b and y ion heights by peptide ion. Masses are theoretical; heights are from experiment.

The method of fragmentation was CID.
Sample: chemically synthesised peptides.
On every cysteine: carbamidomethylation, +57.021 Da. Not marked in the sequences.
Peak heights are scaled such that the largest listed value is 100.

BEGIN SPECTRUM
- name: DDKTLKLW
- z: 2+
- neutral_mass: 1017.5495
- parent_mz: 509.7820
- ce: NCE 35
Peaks
mz 452.269 y 100 annotation y(7)^2
mz 394.755 y 56 annotation y(6)^2
mz 660.408 y 56 annotation y(5)
mz 814.467 y 41 annotation b(7)
mz 205.097 y 28 annotation y(1)
mz 318.181 y 27 annotation y(2)
mz 559.360 y 25 annotation y(4)
mz 701.383 y 22 annotation b(6)
mz 446.276 y 17 annotation y(3)
mz 573.288 y 17 annotation b(5)
mz 460.204 y 10 annotation b(4)
mz 407.737 y 8 annotation b(7)^2
mz 359.156 y 6 annotation b(3)
mz 788.503 y 6 annotation y(6)
END SPECTRUM

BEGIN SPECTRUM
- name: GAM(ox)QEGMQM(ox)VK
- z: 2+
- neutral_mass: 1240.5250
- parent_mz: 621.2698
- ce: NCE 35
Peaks
mz 557.240 y 100 annotation y(9)^2
mz 709.337 y 97 annotation y(6)
mz 533.202 y 37 annotation b(5)
mz 590.224 y 35 annotation b(6)
mz 966.438 y 34 annotation y(8)
mz 838.380 y 33 annotation y(7)
mz 1095.427 y 33 annotation b(10)
mz 521.275 y 30 annotation y(4)
mz 393.217 y 22 annotation y(3)
mz 721.264 y 16 annotation b(7)
mz 276.101 y 13 annotation b(3)
mz 652.316 y 12 annotation y(5)
mz 849.323 y 12 annotation b(8)
mz 404.160 y 11 annotation b(4)
mz 996.358 y 11 annotation b(9)
mz 246.181 y 6 annotation y(2)
mz 592.759 y 5 annotation y(10)^2
END SPECTRUM

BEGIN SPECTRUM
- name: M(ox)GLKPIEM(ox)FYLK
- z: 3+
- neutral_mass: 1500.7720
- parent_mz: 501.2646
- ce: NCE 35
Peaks
mz 480.249 y 100 annotation y(7)^2
mz 678.341 y 13 annotation b(11)^2
mz 592.823 y 7 annotation y(9)^2
mz 570.329 y 6 annotation y(4)
mz 423.260 y 5 annotation y(3)
mz 717.364 y 5 annotation y(5)
mz 466.733 y 4 annotation b(8)^2
mz 649.365 y 4 annotation y(10)^2
mz 260.197 y 3 annotation y(2)
mz 540.267 y 3 annotation b(9)^2
mz 621.799 y 3 annotation b(10)^2
mz 205.064 y 2 annotation b(2)
mz 318.148 y 2 annotation b(3)
mz 359.186 y 2 annotation y(5)^2
mz 393.215 y 2 annotation b(7)^2
mz 528.775 y 2 annotation y(8)^2
mz 656.380 y 2 annotation b(6)
mz 846.407 y 2 annotation y(6)
mz 147.113 y 1 annotation y(1)
mz 785.423 y 1 annotation b(7)
END SPECTRUM

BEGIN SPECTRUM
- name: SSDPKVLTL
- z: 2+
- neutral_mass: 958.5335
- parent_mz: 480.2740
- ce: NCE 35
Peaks
mz 828.446 y 100 annotation b(8)
mz 670.450 y 58 annotation y(6)
mz 727.398 y 50 annotation b(7)
mz 414.727 y 46 annotation b(8)^2
mz 785.477 y 44 annotation y(7)
mz 233.150 y 29 annotation y(2)
mz 290.098 y 21 annotation b(3)
mz 393.242 y 19 annotation y(7)^2
mz 175.071 y 13 annotation b(2)
mz 614.314 y 6 annotation b(6)
mz 335.729 y 4 annotation y(6)^2
mz 346.234 y 4 annotation y(3)
mz 387.151 y 4 annotation b(4)
mz 436.758 y 2 annotation y(8)^2
mz 445.302 y 2 annotation y(4)
END SPECTRUM

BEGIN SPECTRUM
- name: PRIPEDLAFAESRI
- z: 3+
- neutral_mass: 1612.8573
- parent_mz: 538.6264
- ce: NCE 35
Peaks
mz 741.889 y 100 annotation b(13)^2
mz 555.801 y 50 annotation b(10)^2
mz 446.748 y 47 annotation b(8)^2
mz 520.282 y 46 annotation b(9)^2
mz 575.315 y 45 annotation y(5)
mz 504.278 y 42 annotation y(4)
mz 722.383 y 37 annotation y(6)
mz 361.695 y 27 annotation y(6)^2
mz 892.489 y 25 annotation b(8)
mz 663.838 y 22 annotation b(12)^2
mz 411.229 y 16 annotation b(7)^2
mz 620.322 y 15 annotation b(11)^2
mz 375.235 y 13 annotation y(3)
mz 397.214 y 9 annotation y(7)^2
mz 793.420 y 7 annotation y(7)
mz 821.452 y 7 annotation b(7)
mz 288.203 y 6 annotation y(2)
mz 354.687 y 6 annotation b(6)^2
mz 511.269 y 4 annotation y(9)^2
mz 708.367 y 4 annotation b(6)
mz 593.341 y 3 annotation b(5)
mz 464.298 y 2 annotation b(4)
mz 1039.557 y 2 annotation b(9)
mz 367.245 y 1 annotation b(3)
mz 453.756 y 1 annotation y(8)^2
END SPECTRUM

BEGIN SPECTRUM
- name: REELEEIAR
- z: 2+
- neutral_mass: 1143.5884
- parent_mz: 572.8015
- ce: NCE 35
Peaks
mz 786.363 y 100 annotation b(6)
mz 970.484 y 69 annotation b(8)
mz 359.240 y 54 annotation y(3)
mz 488.283 y 52 annotation y(4)
mz 657.320 y 52 annotation b(5)
mz 730.409 y 51 annotation y(6)
mz 988.495 y 46 annotation y(8)
mz 899.447 y 41 annotation b(7)
mz 859.452 y 31 annotation y(7)
mz 415.194 y 27 annotation b(3)
mz 175.119 y 22 annotation y(1)
mz 528.278 y 12 annotation b(4)
mz 286.151 y 11 annotation b(2)
mz 617.325 y 11 annotation y(5)
mz 246.156 y 4 annotation y(2)
mz 393.685 y 1 annotation b(6)^2
mz 450.227 y 1 annotation b(7)^2
END SPECTRUM